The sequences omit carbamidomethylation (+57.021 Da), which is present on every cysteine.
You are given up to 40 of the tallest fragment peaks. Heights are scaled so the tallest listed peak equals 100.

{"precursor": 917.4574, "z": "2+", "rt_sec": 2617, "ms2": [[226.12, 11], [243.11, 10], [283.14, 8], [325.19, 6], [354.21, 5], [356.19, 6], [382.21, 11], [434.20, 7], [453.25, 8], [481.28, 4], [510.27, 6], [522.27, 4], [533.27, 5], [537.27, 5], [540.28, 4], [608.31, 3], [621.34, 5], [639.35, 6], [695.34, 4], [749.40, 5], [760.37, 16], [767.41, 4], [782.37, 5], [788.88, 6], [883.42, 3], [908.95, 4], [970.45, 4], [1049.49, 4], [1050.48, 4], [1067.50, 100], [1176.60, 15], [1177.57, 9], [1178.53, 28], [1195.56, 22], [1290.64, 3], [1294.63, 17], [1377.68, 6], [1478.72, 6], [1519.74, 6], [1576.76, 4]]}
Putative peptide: ASVGPQVQPSTSSANFEK
Confidence: very strong
PTMs: none | Backbone bonds with an ion: 11 of 17 | Observed mass: 1832.900 Da | Order not fixed by the main ion series: A1-V3, P5-Q6, N15-K18
Peak assignments:
1067.50  y10
1178.53  y11-NH3
1195.56  y11
1294.63  y12
760.37  y14++
226.12  int(PQ)
382.21  int(VGPQ)
283.14  int(GPQ)
453.25  int(PQVQ)
1519.74  y14
639.35  b7
356.19  int(QVQ)
325.19  int(PQV)
788.88  y15++
782.37  y7
621.34  b7-H2O
749.40  b8-H2O
537.27  y4
540.28  b6
1050.48  y10-NH3
767.41  b8
522.27  b6-H2O
1049.49  y10-H2O
970.45  y9
695.34  y6
1576.76  y15
908.95  parent-NH3++
608.31  y5
883.42  y8

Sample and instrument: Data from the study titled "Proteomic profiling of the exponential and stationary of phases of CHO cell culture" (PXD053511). Sample species: Cricetulus griseus. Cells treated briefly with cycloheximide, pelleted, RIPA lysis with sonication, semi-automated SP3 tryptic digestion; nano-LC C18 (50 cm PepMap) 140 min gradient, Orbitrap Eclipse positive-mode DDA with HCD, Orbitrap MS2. The proteins had been digested by trypsin. Mass spectrometer Orbitrap Eclipse, fragmentation HCD.